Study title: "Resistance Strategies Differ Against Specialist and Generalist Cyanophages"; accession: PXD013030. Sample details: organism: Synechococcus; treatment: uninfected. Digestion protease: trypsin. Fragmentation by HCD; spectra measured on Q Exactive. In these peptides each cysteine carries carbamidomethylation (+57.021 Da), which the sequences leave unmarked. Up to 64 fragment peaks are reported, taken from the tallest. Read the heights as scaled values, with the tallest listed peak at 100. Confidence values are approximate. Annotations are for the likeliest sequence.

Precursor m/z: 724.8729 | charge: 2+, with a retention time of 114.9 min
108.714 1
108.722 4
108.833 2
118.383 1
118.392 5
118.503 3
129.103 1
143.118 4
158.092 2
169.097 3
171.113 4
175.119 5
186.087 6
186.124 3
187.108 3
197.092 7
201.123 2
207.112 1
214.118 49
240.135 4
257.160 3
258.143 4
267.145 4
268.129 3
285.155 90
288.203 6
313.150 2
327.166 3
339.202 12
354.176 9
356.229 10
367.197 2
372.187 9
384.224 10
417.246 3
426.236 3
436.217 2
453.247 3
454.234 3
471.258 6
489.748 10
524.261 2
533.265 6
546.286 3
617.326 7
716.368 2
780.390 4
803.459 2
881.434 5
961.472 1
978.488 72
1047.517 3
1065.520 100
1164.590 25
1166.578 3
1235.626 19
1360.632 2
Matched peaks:
m/z 175.119: y1
m/z 288.203: y2
m/z 417.246: y3
m/z 546.286: y4
m/z 617.326: y5
m/z 780.390: y6
m/z 881.434: y7
m/z 978.488: y8
m/z 489.748: y8²⁺
m/z 1065.520: y9
m/z 533.265: y9²⁺
m/z 1164.590: y10
m/z 1235.626: y11
m/z 214.118: b2
m/z 285.155: b3
m/z 384.224: b4
m/z 471.258: b5
m/z 158.092: y1-NH3
m/z 1047.517: y9-H2O
m/z 524.261: y9-H2O²⁺
m/z 197.092: b2-NH3
m/z 267.145: b3-H2O
m/z 268.129: b3-NH3
m/z 367.197: b4-NH3
m/z 453.247: b5-H2O
m/z 454.234: b5-NH3
m/z 186.124: a2
m/z 257.160: a3
m/z 356.229: a4
m/z 143.118: internal AV-CO
m/z 169.097: internal VS-H2O
m/z 171.113: internal AV
m/z 186.087: internal NA
m/z 187.108: internal VS
m/z 240.135: internal AVS-H2O
m/z 258.143: internal AVS
m/z 372.187: internal NAVS
Possible peptides:
  VNAVSPTYAEEIR (99%)
Precursor error: +0.4 ppm | Matched intensity: 89% | Backbone bonds with an ion: 11 of 12 | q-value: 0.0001 | Precursor neutral mass: 1447.731 Da | Order not shown by the fragments: V1-N2